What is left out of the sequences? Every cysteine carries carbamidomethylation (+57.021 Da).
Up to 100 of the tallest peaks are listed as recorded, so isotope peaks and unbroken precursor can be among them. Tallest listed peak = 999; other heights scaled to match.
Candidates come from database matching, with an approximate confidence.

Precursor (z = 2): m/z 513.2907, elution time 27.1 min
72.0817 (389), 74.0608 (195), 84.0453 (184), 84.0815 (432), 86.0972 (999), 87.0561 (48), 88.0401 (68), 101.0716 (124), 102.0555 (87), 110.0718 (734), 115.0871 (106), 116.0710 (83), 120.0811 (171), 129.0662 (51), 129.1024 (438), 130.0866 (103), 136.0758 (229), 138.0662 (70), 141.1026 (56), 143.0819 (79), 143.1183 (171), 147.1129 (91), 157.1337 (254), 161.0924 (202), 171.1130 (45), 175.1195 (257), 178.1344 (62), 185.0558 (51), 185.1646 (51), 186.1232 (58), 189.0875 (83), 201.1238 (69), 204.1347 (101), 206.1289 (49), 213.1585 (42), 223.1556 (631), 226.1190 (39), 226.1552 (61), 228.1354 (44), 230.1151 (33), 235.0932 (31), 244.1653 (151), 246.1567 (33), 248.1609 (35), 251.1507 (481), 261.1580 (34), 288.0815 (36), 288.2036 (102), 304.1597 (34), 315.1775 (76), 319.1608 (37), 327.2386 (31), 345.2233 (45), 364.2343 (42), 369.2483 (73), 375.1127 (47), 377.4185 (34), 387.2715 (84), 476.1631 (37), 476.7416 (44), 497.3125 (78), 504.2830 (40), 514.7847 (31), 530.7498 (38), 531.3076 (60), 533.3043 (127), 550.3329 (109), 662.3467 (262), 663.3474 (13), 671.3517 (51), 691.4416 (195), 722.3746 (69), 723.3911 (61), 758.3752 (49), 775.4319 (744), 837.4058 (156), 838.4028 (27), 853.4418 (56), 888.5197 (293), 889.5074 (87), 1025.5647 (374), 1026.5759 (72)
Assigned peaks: y1 (175.12), y2 (246.16), y5 (533.30), y6 (662.35), y7 (775.43), y8 (888.52), b2 (251.15), b3 (364.23), y3-H2O (315.18), a2 (223.16), prec-H2O^2 (504.28), int(SL) (201.12), E-H2O immonium (84.05), L/I immonium (86.10), E immonium (102.06), H immonium (110.07), y6+i (663.35)
Putative peptide: HLIESLSAR
How sure: 0.99
PTMs: none; Elemental formula: C44H76N14O14; Calculated monoisotopic mass: 1024.5665 Da; Mass error: +0.3 ppm; Share of listed intensity explained: 44%; Cleavages seen: 6 of 8; Order not shown by the fragments: S5-S7

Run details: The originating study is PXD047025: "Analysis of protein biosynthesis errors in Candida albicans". Species sampled: Candida albicans. Sample conditions: strain: T0; genotype: wild type; material: cells; medium: YPD; time: exponential phase (OD 1.0-1.5). Protease for the digest: trypsin. Instrument of acquisition: Q Exactive.